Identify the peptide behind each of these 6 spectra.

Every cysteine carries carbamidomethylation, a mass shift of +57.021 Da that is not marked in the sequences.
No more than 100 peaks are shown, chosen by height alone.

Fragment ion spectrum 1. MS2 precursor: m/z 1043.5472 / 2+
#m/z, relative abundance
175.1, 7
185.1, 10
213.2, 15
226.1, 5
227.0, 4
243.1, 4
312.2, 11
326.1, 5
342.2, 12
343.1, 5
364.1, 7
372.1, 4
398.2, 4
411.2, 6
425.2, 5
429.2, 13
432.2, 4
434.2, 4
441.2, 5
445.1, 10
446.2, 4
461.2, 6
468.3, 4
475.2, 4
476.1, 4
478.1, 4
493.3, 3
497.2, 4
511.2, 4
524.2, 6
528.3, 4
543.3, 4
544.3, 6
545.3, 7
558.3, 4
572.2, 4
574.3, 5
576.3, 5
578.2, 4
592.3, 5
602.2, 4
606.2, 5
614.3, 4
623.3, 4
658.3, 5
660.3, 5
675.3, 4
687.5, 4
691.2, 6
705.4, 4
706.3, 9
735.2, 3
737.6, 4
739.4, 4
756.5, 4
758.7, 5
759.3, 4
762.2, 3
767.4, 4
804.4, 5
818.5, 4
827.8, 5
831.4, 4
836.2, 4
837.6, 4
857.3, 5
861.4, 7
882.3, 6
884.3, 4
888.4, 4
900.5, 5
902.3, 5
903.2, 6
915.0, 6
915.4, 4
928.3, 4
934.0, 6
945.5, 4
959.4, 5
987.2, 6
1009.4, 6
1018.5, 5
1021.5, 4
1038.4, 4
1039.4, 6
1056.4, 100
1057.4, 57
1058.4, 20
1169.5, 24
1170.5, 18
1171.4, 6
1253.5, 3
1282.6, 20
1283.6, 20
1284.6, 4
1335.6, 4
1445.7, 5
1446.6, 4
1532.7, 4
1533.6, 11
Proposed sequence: VIVLESYIIPGGSSGYFER [0.99]
Chemical formula: C97H148N22O29 | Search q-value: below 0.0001
Ions assigned: 175.1 = y1; 185.1 = a2; 213.2 = b2; 312.2 = b3; 425.2 = b4; 434.2 = y3-NH3; 614.3 = y4; 623.3 = b6-H2O; 804.4 = b7; 831.4 = y15++; 884.3 = y8-H2O; 902.3 = y8; 959.4 = y9; 1038.4 = y10-H2O; 1039.4 = y10-NH3; 1056.4 = y10; 1057.4 = y10 isotope; 1169.5 = y11; 1170.5 = y11 isotope; 1282.6 = y12; 1283.6 = y12 isotope; 1445.7 = y13; 1446.6 = y13 isotope; 1532.7 = y14

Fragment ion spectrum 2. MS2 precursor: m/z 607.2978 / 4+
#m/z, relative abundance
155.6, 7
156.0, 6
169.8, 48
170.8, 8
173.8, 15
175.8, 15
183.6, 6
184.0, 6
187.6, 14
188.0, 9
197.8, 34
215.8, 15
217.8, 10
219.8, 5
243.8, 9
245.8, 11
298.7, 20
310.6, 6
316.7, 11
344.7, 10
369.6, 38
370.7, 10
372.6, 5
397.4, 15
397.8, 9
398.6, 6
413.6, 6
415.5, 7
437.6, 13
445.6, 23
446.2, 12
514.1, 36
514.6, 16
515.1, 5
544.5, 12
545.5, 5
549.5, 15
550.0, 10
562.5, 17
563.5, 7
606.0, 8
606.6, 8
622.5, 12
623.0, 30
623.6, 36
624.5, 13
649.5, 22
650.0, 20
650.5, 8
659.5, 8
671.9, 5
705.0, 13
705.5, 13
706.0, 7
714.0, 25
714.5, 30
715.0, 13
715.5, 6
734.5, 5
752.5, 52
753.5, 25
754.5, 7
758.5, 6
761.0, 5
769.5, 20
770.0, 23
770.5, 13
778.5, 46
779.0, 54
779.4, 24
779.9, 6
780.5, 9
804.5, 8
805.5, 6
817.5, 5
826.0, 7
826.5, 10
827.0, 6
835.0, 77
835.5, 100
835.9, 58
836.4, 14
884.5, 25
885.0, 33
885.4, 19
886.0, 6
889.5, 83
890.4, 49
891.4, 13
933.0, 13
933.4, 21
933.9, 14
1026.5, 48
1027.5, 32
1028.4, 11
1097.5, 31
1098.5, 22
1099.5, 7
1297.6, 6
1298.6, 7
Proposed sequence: EADVFPVLEESLAHHEGEYVR [0.99]
Chemical formula: C108H160N28O36 | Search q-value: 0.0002
Ions assigned: 514.1 = y8++; 549.5 = y9++; 622.5 = y16+++; 623.6 = y5; 624.5 = y5 isotope; 649.5 = y11++; 659.5 = b6; 714.0 = y12++; 734.5 = y6-H2O; 752.5 = y6; 753.5 = y6 isotope; 758.5 = b7; 769.5 = b14++ or y13-H2O++; 778.5 = y13++; 826.0 = y14-H2O++; 835.0 = y14++; 884.5 = y15++; 889.5 = y7; 890.4 = y7 isotope; 933.4 = y16++; 1026.5 = y8; 1027.5 = y8 isotope; 1097.5 = y9; 1098.5 = y9 isotope; 1297.6 = y11; 1298.6 = y11 isotope

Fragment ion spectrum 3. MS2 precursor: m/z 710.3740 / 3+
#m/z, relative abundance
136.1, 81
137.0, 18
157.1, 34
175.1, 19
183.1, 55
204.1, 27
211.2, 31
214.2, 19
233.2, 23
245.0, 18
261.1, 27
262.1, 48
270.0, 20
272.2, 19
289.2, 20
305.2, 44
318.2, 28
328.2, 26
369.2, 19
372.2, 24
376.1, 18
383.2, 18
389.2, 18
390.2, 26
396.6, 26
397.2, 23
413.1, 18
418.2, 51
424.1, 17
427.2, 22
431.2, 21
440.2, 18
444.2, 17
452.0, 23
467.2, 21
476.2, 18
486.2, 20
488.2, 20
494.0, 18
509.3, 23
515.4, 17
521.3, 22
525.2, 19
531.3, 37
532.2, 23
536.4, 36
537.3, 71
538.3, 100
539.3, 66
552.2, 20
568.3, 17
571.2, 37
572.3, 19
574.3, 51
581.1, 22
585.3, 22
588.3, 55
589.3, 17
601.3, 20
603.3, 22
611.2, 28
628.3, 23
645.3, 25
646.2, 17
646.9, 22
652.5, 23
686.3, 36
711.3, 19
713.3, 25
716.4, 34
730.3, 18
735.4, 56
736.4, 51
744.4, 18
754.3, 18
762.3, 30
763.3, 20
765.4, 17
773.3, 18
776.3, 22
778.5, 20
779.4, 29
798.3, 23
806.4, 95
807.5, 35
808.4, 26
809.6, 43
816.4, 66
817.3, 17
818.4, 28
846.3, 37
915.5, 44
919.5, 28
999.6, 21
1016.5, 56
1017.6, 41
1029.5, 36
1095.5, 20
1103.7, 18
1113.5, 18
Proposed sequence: FNNVGLM(+15.99)AYSPLAFGILTGK [0.99]
Chemical formula: C99H153N23O27S | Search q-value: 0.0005
Ions assigned: 136.1 = immonium Y; 204.1 = y2; 245.0 = b2-NH3; 262.1 = b2; 305.2 = y3; 376.1 = b3; 418.2 = y4; 509.3 = y10++; 531.3 = y5; 588.3 = y6; 589.3 = y6 isotope; 628.3 = b6-NH3; 645.3 = b6; 735.4 = y7; 762.3 = b14-H2O++; 806.4 = y8; 807.5 = y8 isotope; 846.3 = b8-NH3; 919.5 = y9; 1016.5 = y10; 1017.6 = y10 isotope; 1095.5 = b10-H2O; 1103.7 = y11; 1113.5 = b10

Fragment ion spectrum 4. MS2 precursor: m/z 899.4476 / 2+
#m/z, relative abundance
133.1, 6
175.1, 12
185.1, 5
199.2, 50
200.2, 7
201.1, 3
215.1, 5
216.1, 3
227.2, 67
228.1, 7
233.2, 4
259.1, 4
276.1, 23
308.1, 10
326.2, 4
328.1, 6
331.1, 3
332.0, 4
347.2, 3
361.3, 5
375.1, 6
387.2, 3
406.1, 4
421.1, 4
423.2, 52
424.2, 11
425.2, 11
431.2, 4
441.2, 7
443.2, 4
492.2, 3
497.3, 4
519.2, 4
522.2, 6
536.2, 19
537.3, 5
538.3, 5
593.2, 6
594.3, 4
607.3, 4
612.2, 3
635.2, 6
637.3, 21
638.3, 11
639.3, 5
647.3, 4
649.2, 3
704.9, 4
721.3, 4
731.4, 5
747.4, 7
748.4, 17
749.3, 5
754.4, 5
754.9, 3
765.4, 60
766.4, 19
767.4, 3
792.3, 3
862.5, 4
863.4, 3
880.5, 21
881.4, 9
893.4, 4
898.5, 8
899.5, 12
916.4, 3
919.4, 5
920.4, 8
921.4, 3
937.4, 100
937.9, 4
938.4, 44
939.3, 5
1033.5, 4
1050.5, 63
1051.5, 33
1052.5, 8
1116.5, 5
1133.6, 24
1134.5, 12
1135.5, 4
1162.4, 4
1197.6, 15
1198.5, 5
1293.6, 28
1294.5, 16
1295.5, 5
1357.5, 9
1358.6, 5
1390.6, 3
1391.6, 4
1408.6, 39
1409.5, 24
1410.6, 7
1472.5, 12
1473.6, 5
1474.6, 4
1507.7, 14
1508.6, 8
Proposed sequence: LLVDCM(+15.99)LGDQTLFTR [0.99]
Chemical formula: C77H128N20O25S2 | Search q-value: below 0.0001
Ions assigned: 175.1 = y1; 199.2 = a2; 227.2 = b2; 259.1 = y2-NH3; 276.1 = y2; 326.2 = b3; 406.1 = y3-NH3; 423.2 = y3; 424.2 = y3 isotope; 441.2 = b4; 519.2 = y4-NH3; 536.2 = y4; 537.3 = y4 isotope; 637.3 = y5; 638.3 = y5 isotope; 747.4 = y6-H2O; 748.4 = b6 or y6-NH3; 765.4 = y6; 766.4 = y6 isotope; 862.5 = y7-H2O; 880.5 = y7; 881.4 = y7 isotope; 919.4 = y8-H2O; 920.4 = y8-NH3; 921.4 = y8-NH3 isotope; 937.4 = y8; 1050.5 = y9; 1051.5 = y9 isotope; 1133.6 = a10; 1197.6 = y10; 1198.5 = y10 isotope; 1357.5 = y11; 1472.5 = y12; 1473.6 = y12 isotope

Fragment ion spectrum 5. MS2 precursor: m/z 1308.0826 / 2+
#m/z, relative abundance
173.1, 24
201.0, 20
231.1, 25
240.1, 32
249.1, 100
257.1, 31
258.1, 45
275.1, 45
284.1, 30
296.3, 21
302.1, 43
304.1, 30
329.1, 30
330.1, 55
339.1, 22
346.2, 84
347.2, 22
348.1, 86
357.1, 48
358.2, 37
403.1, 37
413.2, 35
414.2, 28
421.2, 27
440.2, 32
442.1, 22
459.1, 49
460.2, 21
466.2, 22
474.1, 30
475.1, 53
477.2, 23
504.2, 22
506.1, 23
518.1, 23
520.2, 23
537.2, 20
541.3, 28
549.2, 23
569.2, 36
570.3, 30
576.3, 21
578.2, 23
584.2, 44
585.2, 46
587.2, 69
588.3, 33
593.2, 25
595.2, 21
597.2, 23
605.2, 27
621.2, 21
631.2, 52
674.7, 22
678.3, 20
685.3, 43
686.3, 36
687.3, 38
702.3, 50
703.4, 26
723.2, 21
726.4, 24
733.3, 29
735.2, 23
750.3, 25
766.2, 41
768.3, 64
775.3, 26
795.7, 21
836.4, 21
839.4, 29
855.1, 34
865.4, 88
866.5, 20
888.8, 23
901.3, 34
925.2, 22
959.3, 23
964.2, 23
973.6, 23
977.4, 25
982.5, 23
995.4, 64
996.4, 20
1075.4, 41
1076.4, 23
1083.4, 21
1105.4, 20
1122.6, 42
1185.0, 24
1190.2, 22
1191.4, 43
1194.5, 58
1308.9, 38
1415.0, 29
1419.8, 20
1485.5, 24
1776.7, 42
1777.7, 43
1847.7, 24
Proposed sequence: M(+15.99)TVEQYAPEDNQAQEYDQLAQK [0.99]
Chemical formula: C110H167N29O43S | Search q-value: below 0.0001
Ions assigned: 231.1 = b2-H2O; 249.1 = b2; 257.1 = y2-H2O; 275.1 = y2; 330.1 = b3-H2O; 346.2 = y3; 348.1 = b3; 477.2 = b4; 569.2 = y5-H2O; 587.2 = y5 or b5-H2O; 605.2 = b5; 702.3 = y6; 703.4 = y6 isotope; 750.3 = b6-H2O; 768.3 = b6; 839.4 = b7; 865.4 = y7; 866.5 = y7 isotope; 977.4 = y8-NH3; 1105.4 = y9-NH3; 1122.6 = y9; 1776.7 = y15; 1777.7 = y15 isotope

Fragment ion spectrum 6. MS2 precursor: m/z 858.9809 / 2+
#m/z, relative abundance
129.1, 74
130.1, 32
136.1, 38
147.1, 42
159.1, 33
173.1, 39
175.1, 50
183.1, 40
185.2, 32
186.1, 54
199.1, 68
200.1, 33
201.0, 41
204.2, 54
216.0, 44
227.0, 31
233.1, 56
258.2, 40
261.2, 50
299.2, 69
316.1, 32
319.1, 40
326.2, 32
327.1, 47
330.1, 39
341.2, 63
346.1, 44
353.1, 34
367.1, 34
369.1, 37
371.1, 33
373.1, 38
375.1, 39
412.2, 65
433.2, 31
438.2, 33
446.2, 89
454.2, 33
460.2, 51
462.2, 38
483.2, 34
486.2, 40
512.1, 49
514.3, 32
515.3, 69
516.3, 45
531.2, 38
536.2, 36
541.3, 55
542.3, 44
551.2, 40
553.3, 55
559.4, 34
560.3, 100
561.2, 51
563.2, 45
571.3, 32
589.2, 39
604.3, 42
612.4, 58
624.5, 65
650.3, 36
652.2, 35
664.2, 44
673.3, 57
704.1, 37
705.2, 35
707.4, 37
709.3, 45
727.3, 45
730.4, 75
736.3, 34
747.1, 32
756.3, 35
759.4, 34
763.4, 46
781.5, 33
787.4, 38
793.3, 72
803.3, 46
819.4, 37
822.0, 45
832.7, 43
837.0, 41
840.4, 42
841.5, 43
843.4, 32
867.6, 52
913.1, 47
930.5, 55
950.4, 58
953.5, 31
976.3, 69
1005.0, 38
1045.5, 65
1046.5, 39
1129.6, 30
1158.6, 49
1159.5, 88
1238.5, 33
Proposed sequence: FLNALIDAEGIKLDGK [0.99]
Chemical formula: C78H129N19O24 | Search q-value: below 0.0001
Ions assigned: 129.1 = y1-H2O; 147.1 = y1; 186.1 = y2-H2O; 204.2 = y2; 233.1 = a2; 261.2 = b2; 319.1 = y3; 375.1 = b3; 446.2 = b4; 541.3 = b5-H2O; 560.3 = y5; 673.3 = y6; 730.4 = y7; 787.4 = b7; 930.5 = y9; 1045.5 = y10; 1046.5 = y10 isotope; 1158.6 = y11

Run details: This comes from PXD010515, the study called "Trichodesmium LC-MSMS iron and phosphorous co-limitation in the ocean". Sample from Trichodesmium erythraeum IMS101. Conditions of this sample: strain: IMS101. The sample was digested using trypsin. The data come from Orbitrap Fusion. Expect fragment mass errors of up to 0.5 m/z.